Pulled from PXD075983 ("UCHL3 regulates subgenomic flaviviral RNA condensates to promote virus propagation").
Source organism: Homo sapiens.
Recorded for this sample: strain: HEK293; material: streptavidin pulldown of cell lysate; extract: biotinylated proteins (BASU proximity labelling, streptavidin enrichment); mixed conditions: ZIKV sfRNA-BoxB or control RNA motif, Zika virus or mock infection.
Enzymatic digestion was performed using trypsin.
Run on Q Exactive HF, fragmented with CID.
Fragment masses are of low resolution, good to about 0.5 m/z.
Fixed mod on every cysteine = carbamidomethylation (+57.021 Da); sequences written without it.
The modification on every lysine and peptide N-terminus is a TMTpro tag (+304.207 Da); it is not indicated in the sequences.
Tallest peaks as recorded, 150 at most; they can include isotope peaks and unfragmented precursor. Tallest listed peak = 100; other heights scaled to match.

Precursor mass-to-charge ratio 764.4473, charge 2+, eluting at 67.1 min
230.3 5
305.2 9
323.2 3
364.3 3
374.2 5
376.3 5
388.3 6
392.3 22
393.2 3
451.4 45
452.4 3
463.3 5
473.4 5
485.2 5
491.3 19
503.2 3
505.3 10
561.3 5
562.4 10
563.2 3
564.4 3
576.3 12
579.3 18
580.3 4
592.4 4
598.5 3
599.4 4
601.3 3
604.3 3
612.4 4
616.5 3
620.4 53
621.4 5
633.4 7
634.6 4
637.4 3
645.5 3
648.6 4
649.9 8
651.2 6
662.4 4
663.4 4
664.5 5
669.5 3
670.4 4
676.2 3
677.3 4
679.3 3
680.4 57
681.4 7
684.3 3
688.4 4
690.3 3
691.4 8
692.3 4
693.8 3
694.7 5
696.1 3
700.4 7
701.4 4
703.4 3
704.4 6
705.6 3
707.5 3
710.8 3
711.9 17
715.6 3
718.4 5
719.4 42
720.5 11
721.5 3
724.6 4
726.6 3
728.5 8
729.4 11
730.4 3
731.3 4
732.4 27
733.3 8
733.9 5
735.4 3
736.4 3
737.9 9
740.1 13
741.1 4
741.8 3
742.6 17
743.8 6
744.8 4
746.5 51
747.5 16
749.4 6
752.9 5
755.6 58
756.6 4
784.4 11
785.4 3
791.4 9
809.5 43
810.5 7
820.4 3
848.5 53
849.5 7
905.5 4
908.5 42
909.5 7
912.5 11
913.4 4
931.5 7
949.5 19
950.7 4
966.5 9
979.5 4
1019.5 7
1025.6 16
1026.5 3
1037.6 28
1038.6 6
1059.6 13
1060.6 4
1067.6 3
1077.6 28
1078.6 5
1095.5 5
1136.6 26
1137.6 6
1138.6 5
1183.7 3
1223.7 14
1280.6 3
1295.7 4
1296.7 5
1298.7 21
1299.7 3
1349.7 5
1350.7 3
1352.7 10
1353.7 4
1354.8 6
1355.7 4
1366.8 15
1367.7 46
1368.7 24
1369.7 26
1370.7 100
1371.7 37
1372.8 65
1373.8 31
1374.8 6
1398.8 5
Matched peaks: {"364.3": "a1", "392.3": "b1", "393.2": "b1 isotope", "451.4": "y1", "452.4": "y1 isotope", "463.3": "a2", "473.4": "b2-H2O", "491.3": "b2", "562.4": "y2-NH3", "563.2": "y2-NH3 isotope", "579.3": "y2", "580.3": "y2 isotope", "592.4": "a3", "620.4": "b3", "621.4": "b3 isotope", "662.4": "y3-H2O", "663.4": "y3-NH3", "680.4": "y3", "681.4": "y3 isotope", "719.4": "b4", "720.5": "b4 isotope", "755.6": "prec-H2O²⁺", "791.4": "y4-H2O", "809.5": "y4", "810.5": "y4 isotope", "848.5": "b5", "849.5": "b5 isotope", "908.5": "y5", "909.5": "y5 isotope", "931.5": "b6-H2O", "949.5": "b6", "950.7": "b6 isotope", "1019.5": "y6-H2O", "1037.6": "y6", "1038.6": "y6 isotope", "1059.6": "b7-H2O", "1077.6": "b7", "1078.6": "b7 isotope", "1136.6": "y7", "1137.6": "y7 isotope"}
Proposed peptide: SVEVETQK
Confidence in the match: near certain
Modifications: only the fixed ones
Monoisotopic mass: 1526.8801 Da
Error: -0.0 ppm
Organism: Homo sapiens
Observed mass: 1526.880 Da
Residues whose order the peaks leave open: none